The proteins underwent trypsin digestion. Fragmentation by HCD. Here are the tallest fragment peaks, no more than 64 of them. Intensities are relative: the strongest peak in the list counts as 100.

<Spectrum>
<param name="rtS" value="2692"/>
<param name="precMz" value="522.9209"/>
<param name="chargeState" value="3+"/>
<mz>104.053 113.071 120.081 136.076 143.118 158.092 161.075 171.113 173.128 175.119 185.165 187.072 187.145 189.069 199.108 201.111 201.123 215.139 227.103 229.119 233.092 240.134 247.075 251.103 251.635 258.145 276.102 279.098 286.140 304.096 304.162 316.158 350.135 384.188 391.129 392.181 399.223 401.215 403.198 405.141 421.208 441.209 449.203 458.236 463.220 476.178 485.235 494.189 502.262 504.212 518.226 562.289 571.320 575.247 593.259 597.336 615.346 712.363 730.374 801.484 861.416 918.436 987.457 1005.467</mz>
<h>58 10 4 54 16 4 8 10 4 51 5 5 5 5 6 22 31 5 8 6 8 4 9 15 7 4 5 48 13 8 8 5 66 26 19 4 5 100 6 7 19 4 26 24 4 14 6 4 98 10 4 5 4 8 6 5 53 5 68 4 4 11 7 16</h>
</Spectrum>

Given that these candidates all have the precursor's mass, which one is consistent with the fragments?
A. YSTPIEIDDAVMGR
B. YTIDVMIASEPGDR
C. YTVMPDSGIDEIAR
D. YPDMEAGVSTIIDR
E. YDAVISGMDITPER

E, namely YDAVISGMDITPER. The counts of b and y ions that match are 5 for A, 1 for B, 1 for C, 1 for D and 15 for E.

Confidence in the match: 0.99
Ion assignments:
104.053,Imm-M
136.076,Imm-Y
143.118,int AV-CO
158.092,y(1)-NH3
161.075,int GM-CO
171.113,int AV
173.128,int IS-CO
175.119,y(1)
187.072,int DA
187.145,int IT-CO
189.069,int GM
199.108,int TP
201.111,y(3)^2+
201.123,int IS
215.139,int IT
227.103,int PE
229.119,int DI
240.134,int ISG-H2O
247.075,int MD
251.103,a(2)
251.635,y(4)^2+
258.145,int ISG
276.102,int SGM
279.098,b(2)
286.140,int DAV
304.096,int GMD
304.162,y(2)
350.135,b(3)
384.188,y(3)-NH3
391.129,int SGMD
399.223,int DAVI
401.215,y(3)
421.208,a(4)
449.203,b(4)
485.235,y(4)-NH3
502.262,y(4)
562.289,b(5)
597.336,y(5)-H2O
615.346,y(5)
712.363,y(6)-H2O
730.374,y(6)
861.416,y(7)
918.436,y(8)
987.457,y(9)-H2O
1005.467,y(9)